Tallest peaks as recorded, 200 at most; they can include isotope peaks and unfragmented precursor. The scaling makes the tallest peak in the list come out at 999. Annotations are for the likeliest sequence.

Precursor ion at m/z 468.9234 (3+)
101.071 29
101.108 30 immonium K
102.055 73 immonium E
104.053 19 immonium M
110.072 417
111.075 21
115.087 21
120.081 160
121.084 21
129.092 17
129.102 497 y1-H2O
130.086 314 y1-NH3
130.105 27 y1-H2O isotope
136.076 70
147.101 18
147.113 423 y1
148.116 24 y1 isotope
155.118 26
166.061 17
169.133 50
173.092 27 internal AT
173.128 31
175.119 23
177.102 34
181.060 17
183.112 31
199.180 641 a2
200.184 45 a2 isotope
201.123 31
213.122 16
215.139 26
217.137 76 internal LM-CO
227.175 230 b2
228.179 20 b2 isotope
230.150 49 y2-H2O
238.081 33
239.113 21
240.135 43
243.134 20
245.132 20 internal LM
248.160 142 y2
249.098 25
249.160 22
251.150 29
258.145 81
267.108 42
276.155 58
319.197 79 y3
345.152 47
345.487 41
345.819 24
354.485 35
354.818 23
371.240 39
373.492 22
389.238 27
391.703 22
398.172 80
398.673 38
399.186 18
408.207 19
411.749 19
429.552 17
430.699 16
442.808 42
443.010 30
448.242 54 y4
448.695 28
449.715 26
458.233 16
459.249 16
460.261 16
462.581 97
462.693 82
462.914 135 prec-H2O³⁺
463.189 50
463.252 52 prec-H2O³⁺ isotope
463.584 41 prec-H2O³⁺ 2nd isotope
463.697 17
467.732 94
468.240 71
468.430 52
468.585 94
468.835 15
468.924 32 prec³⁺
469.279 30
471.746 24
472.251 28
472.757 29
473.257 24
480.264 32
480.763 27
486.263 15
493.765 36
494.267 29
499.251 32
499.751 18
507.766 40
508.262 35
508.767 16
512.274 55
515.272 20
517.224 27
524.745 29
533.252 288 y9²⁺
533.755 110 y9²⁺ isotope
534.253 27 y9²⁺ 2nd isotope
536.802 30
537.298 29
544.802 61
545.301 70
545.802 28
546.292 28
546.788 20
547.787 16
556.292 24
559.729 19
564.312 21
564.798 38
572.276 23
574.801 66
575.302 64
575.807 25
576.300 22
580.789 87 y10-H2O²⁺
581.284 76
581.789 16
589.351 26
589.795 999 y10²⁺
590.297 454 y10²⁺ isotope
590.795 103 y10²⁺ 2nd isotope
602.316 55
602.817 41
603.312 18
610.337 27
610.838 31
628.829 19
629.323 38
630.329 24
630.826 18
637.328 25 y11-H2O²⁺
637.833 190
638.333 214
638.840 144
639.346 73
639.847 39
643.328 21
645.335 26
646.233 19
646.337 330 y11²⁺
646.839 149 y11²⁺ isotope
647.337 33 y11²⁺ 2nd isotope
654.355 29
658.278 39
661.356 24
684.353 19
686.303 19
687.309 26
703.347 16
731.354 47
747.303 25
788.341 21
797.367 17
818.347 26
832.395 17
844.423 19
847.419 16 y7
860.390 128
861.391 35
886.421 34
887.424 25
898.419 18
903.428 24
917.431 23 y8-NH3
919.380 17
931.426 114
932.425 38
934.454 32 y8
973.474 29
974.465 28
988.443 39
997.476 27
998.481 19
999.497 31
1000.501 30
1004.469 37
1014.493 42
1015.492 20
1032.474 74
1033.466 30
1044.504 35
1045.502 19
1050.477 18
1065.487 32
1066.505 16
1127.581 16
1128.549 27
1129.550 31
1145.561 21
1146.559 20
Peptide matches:
  LLLMSRNEEATK - confident
Modified residues: none
Elemental formula: C59H105N17O20S
Calculated mass: 1403.7442 Da
Error: +2.9 ppm
Explained intensity: 47%
Source protein: RNA-binding protein FXR2 (FXR2, P51116)
Location: 206-217
Species: Homo sapiens
Precursor neutral mass: 1403.748 Da
Stretches of unproven order: R6-E8

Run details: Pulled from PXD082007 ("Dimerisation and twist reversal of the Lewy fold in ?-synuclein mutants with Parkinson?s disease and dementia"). Sample: Homo sapiens. Experimental condition: material: brain; extract: sarkosyl-insoluble fraction; clinical group: Parkinson's disease; method: label-free LC-MS/MS, Q Exactive Plus. Protein cleavage by trypsin. These are HCD spectra.